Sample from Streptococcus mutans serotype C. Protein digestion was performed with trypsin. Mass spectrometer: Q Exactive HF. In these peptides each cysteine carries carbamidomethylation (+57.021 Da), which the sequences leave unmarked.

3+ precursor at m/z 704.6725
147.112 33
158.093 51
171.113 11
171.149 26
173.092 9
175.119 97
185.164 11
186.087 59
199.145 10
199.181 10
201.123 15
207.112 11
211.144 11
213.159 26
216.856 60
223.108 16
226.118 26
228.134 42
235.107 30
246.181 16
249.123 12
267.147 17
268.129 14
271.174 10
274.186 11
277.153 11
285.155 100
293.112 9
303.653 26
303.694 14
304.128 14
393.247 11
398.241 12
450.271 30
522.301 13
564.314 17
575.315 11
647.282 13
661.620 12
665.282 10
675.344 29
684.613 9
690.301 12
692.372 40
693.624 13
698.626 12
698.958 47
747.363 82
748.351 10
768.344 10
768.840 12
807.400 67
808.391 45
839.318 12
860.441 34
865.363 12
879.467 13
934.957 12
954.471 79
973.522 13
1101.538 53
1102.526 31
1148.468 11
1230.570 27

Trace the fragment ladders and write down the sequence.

The precursor at m/z 704.6725, charge 3+, has a neutral mass of 2110.996 Da.

Beginning at water plus a proton (19.018), read the y ions from the C-terminus:
y1 147.112: +128.094 = K
y2 246.181: +99.069 = V
y3 393.247: +147.066 = F
y4 450.271: +57.024 = G
y5 564.314: +114.043 = N
y6 692.372: +128.058 = Q
y7 807.400: +115.028 = D
y8 954.471: +147.071 = F
y9 1101.538: +147.067 = F
y10 1230.570: +129.032 = E
Step from the final y ion to the whole peptide (MH+): 881.43 = unidentified residues

b ladder (N-terminus first), start = proton (1.007):
b2 186.087: +185.080 = a gap that could be A + N, or G + Q
b3 285.155: +99.068 = V
b4 398.241: +113.086 = L/I

Given the precursor mass, the b ion at 398.241 and the y ion at 1230.570 break bonds that are 484.20 apart: unidentified residues

Putting the steps together: {185.080}VL{484.20}EFFDQNGFVK. This is not a full sequence. L = Leu or Ile.

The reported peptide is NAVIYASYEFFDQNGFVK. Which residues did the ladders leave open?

185.080 = NA (calculated 185.080)
484.20 = YASY (calculated 484.196)
Total: 2111.000 Da calculated, 2110.996 Da from the precursor.

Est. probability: 99%
Annotated peaks:
147.112,y(1)
246.181,y(2)
393.247,y(3)
450.271,y(4)
564.314,y(5)
692.372,y(6)
807.400,y(7)
954.471,y(8)
1101.538,y(9)
1230.570,y(10)
186.087,b(2)
285.155,b(3)
398.241,b(4)
675.344,y(6)-NH3
267.147,b(3)-H2O
268.129,b(3)-NH3
158.093,a(2)
171.113,int(AV)
185.164,int(VI-CO)
207.112,int(YA-CO)
213.159,int(VI)
235.107,int(YA)
277.153,int(IY)
293.112,int(YE)